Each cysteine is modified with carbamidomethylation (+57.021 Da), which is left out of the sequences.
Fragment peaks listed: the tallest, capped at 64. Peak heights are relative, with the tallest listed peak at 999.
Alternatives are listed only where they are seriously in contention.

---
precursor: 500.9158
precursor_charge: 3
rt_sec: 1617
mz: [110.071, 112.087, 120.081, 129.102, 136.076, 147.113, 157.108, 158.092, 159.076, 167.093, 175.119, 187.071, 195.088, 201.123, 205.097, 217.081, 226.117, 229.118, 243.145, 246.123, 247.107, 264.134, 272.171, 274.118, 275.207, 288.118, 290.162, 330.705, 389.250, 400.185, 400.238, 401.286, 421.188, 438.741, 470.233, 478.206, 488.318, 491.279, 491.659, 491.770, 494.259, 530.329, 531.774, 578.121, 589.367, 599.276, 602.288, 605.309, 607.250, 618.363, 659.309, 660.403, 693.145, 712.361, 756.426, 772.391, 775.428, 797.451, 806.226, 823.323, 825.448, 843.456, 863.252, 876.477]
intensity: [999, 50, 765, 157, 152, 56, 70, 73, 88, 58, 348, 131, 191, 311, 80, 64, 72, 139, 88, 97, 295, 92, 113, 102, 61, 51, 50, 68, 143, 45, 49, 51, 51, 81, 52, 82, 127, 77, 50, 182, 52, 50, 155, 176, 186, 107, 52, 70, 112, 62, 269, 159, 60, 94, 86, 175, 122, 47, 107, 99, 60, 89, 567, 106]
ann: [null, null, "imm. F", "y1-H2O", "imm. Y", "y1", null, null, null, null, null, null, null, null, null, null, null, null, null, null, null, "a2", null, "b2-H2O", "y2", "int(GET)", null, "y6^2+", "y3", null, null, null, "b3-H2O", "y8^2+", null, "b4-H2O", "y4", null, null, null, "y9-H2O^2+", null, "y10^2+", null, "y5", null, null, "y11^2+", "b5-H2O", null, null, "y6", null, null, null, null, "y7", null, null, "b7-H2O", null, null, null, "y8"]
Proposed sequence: QYFGETDATVNKK
Certainty: 0.99
PTMs: none; Calculated mass: 1499.7256 Da; Precursor mass error: -0.0 ppm; Share of listed intensity explained: 34%; Bond coverage: 10 of 12; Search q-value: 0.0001; Order not fixed by the main ion series: Q1-Y2, G4-E5
Likely also present: RSPEELIR/2 at m/z 500.28, with 175.12: y1, 401.29: y3, 470.23: b4, 530.33: y4, 599.28: b5, 712.36: b6, 756.43: y6, 825.45: b7, 843.46: y7

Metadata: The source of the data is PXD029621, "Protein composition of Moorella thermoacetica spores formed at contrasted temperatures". Taxonomy: Moorella thermoacetica ATCC 39073. Experimental condition: strain: ATCC 39073; material: spores; treatment: sporulation at 55 °C; medium: meat liver agar; extract: total spore protein extract. Enzyme: trypsin. Instrument: Exactive Plus, HCD.